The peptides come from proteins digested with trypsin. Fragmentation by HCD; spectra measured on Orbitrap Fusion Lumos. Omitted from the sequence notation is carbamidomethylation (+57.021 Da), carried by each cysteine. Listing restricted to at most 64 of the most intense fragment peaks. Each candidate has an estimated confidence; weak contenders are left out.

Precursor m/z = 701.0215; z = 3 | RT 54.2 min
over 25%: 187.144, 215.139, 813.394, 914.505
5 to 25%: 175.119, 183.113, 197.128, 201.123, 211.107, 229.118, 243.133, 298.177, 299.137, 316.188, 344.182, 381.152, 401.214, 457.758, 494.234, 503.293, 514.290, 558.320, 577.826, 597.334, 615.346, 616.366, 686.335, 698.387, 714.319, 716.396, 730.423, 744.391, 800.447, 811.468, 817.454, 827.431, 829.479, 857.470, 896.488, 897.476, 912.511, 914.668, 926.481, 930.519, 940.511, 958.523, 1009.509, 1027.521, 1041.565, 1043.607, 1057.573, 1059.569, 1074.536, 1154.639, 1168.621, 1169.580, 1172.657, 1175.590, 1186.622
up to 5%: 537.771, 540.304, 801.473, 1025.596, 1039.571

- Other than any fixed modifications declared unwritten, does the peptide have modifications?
  No reportable modification.

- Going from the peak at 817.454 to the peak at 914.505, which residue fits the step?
  A gap of 97.051 fits proline (P), residue mass 97.053.

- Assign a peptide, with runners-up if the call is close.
  NEHLGYVLTCPSNLGTGLR
Posterior probability: 99%

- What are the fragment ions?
  175.119 -> y1; 503.293 -> y5; 616.366 -> y6; 730.423 -> y7; 817.454 -> y8; 914.505 -> y9; 457.758 -> y9²⁺; 1074.536 -> y10; 537.771 -> y10²⁺; 1175.590 -> y11; 381.152 -> b3; 494.234 -> b4; 714.319 -> b6; 813.394 -> b7; 926.481 -> b8; 1027.521 -> b9; 686.335 -> b12²⁺; 896.488 -> y9-H2O; 897.476 -> y9-NH3; 1009.509 -> b9-H2O; 299.137 -> int. PSN

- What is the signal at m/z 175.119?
  The signal at m/z 175.119 corresponds to y1, namely the last residue (R), charge 1+.

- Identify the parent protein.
  Creatine kinase M-type (Ckm, P07310), residues 274 to 292.